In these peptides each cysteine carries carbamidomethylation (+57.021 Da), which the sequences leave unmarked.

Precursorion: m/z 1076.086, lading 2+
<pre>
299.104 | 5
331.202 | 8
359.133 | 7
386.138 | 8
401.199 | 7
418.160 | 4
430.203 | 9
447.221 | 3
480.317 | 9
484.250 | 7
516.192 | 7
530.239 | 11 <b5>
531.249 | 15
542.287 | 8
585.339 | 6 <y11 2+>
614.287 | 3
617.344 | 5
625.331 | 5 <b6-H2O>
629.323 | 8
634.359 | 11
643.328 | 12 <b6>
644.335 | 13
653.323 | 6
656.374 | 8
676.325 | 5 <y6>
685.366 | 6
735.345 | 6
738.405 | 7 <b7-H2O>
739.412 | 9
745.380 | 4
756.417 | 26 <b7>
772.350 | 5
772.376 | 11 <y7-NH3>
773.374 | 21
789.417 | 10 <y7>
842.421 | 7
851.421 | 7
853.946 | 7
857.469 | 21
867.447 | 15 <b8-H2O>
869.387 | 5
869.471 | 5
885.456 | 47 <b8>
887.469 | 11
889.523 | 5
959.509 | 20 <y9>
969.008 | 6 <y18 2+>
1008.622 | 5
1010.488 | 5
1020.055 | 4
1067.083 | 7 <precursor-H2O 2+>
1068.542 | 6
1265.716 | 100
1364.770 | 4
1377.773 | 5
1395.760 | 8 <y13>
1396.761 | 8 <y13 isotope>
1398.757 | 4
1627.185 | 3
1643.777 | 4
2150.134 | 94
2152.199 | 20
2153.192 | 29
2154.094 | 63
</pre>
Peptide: ITEADLIEPPIGIITEN[Deamidated]GVR - tentative, 45% / ITEADLIEPPIGLITEN[Deamidated]GVR - tentative, 45%
These differ only by I and L, which have the same mass.

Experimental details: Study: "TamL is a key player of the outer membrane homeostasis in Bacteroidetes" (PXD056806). The sample was obtained from Flavobacterium johnsoniae. Recorded for this sample: medium: CYE medium. Cleavage enzyme: trypsin. Instrument | timsTOF Pro.